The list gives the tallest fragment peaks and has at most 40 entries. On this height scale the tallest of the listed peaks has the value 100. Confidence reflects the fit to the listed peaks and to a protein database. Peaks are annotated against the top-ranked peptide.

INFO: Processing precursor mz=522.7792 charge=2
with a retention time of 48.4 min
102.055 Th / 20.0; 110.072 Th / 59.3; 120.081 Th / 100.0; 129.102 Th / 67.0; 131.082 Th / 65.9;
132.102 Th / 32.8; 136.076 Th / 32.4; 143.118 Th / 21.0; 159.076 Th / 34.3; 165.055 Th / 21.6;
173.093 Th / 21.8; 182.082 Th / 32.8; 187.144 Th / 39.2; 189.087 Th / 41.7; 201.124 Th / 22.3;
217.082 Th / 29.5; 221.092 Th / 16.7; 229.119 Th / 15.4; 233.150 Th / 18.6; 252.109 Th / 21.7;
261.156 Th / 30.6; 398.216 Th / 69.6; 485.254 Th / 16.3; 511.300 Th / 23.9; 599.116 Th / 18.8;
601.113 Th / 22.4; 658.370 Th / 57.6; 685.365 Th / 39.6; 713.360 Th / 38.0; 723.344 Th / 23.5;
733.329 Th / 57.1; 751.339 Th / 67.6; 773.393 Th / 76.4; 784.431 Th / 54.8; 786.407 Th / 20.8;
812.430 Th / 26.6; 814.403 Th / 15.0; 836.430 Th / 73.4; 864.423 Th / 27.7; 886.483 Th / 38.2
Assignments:
261.156: y2 +NK
398.216: y3 +H
511.300: y4 +L
658.370: y5 +F
773.393: y6 +D
886.483: y7 +L
159.076: b2 +SA
129.102: y1-H2O
131.082: a2
110.072: immonium H
120.081: immonium F
Interpretation: SALDFLHNK
P(correct): 99%
Modifications: none | Monoisotopic mass: 1043.5400 Da | Mass error: +3.7 ppm | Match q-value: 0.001 | Source protein: MAP kinase-interacting serine/threonine-protein kinase 2 (MKNK2, Q9HBH9) | Species: Homo sapiens | Measured neutral mass: 1043.544 Da | Order not shown by the fragments: S1-A2, N8-K9

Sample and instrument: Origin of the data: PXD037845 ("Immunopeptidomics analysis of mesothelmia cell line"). The sample material stems from Homo sapiens. Note that the peptides were measured with no protease digestion. Acquisition was done on Orbitrap Fusion.